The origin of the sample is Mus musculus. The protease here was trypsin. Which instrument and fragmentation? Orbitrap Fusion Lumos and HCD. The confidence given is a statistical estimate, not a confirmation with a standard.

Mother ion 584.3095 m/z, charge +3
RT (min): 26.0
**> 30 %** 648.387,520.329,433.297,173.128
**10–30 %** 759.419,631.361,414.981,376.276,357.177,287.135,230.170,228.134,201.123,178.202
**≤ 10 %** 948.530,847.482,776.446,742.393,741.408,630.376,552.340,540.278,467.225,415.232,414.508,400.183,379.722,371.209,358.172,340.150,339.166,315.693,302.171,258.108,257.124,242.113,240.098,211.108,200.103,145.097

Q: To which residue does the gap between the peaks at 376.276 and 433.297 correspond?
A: A residue mass of 57.021, that of glycine (G), matches the observed gap of 57.021.

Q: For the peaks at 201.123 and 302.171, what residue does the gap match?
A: With a residue mass of 101.048, threonine (T) matches the gap of 101.048.

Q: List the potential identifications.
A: SLTGQASSATAQQSGK(tmt) [secure]

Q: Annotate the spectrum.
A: 376.276 y1; 433.297 y2; 520.329 y3; 648.387 y4; 776.446 y5; 847.482 y6; 948.530 y7; 201.123 b2; 302.171 b3; 630.376 y4-H2O; 631.361 y4-NH3; 315.693 y4-H2O(2+); 759.419 y5-NH3; 379.722 y5-H2O(2+); 540.278 b6-H2O; 173.128 a2; 200.103 int(QA); 257.124 int(QQ); 287.135 int(TGQ); 358.172 int(TGQA); 230.170 cleaved tag

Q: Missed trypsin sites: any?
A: None present.

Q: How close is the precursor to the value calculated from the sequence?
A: +0.4 ppm, based on a calculated m/z of 584.3093.